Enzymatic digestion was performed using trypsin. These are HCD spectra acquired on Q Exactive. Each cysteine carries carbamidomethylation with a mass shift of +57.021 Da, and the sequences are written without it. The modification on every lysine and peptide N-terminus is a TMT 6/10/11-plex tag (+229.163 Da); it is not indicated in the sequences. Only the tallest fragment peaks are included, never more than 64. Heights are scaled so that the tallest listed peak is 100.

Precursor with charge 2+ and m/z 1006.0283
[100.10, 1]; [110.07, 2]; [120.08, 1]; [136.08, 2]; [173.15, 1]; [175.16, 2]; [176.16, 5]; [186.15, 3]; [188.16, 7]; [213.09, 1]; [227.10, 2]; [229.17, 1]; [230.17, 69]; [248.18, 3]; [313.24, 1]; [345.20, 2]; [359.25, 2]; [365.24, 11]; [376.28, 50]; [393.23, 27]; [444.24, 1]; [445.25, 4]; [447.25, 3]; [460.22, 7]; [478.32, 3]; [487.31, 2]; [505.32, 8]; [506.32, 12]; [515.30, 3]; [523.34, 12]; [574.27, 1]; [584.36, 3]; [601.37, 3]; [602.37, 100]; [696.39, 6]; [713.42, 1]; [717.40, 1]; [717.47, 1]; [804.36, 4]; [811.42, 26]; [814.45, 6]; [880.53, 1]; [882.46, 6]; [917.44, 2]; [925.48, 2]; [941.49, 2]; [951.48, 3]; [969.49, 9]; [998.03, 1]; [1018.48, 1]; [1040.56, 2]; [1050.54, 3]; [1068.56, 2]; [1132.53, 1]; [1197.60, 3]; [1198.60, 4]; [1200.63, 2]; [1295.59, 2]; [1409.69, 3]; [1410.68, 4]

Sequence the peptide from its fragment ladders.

The precursor ion (m/z 1006.0283, charge 2+) has a neutral mass of 2010.042 Da.

y series from the C-terminal end, starting value H2O + H+ (19.018):
y1 376.28: +357.26 = K(+229.16)
y2 505.32: +129.04 = E
y3 602.37: +97.05 = P
y4 717.40: +115.03 = D
y5 814.45: +97.05 = P
y(n) 1200.63: +386.18 = unidentified residues
Remainder from the last y ion to MH+: 810.42 = unidentified residues

Here is the b series, read from the N-terminus and starting from a proton (1.007):
b1 393.23: +392.22 = Y with the terminal +229.16
b2 506.32: +113.09 = L/I
b3 696.39: +190.07 = W(+3.99)
b4 811.42: +115.03 = D
b5 882.46: +71.04 = A
b6 969.49: +87.03 = S
b7 1068.56: +99.07 = V
b8 1197.60: +129.04 = E
b10 1409.69: +212.09 = a gap (could be D + P, in either order)
From the last b ion to the whole peptide (MH+, less water): 583.35 = unidentified residues

The matching peptide is YLW(+3.99)DASVEPDPEK; 2010.035 Da is its calculated mass. Note that the steps do not separate L from I.

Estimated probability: 90%
Peak identities: 136.08 = Y immonium, 213.09 = internal PD, 227.10 = internal EP, 230.17 = intact tag, 359.25 = y1-NH3+, 365.24 = a1+, 376.28 = y1+, 393.23 = b1+, 478.32 = a2+, 487.31 = y2-H2O+, 505.32 = y2+, 506.32 = b2+, 584.36 = y3-H2O+, 602.37 = y3+, 696.39 = b3+, 717.40 = y4+, 811.42 = b4+, 814.45 = y5+, 882.46 = b5+, 925.48 = y6-H2O+, 941.49 = a6+, 951.48 = b6-H2O+, 969.49 = b6+, 1040.56 = a7+, 1050.54 = b7-H2O+, 1068.56 = b7+, 1197.60 = b8+, 1198.60 = b8+ isotope, 1200.63 = y9+, 1409.69 = b10+, 1410.68 = b10+ isotope